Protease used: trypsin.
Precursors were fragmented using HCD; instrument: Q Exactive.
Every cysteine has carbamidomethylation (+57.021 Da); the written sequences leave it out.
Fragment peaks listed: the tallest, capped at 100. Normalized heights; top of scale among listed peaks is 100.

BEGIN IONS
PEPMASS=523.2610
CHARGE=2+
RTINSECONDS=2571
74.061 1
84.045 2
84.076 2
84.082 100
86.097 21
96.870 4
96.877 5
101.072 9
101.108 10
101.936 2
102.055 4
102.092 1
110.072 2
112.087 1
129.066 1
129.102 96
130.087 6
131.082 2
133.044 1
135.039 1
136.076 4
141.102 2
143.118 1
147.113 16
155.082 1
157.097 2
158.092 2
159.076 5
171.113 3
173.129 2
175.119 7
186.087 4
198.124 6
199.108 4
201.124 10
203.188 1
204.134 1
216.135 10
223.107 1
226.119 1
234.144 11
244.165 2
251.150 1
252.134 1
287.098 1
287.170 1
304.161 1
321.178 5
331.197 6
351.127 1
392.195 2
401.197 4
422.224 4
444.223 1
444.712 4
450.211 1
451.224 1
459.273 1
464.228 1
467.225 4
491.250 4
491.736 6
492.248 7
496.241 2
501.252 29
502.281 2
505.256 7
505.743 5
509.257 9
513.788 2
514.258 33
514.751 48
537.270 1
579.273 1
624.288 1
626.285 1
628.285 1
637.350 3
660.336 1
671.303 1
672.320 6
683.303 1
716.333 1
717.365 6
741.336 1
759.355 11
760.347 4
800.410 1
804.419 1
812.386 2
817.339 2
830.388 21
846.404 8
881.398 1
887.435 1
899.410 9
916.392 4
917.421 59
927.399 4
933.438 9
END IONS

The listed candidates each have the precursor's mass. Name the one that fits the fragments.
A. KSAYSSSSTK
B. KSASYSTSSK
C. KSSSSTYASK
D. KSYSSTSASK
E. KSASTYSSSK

Option B, KSASYSTSSK. Ion matches (b and y): 12 for A, 16 for B, 9 for C, 9 for D and 12 for E.

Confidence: 0.99
Peaks accounted for: 84.082 = K-NH3 immonium, 129.102 = y1-H2O, 917.421 = y9, 514.751 = prec-NH3^2, 514.258 = prec-H2O^2, 830.388 = y8, 147.113 = y1, 759.355 = y7, 234.144 = y2, 216.135 = b2, 101.108 = a1, 509.257 = y5, 899.410 = b9, 130.087 = y1-NH3, 672.320 = y6, 198.124 = b2-H2O, 321.178 = y3, 422.224 = y4, 199.108 = b2-NH3, 491.250 = y5-H2O, 136.076 = Y immonium, 812.386 = b8, 881.398 = b9-H2O, 74.061 = T immonium, 624.288 = b6, 450.211 = b9^2, 741.336 = y7-H2O, 287.170 = b3, 537.270 = b5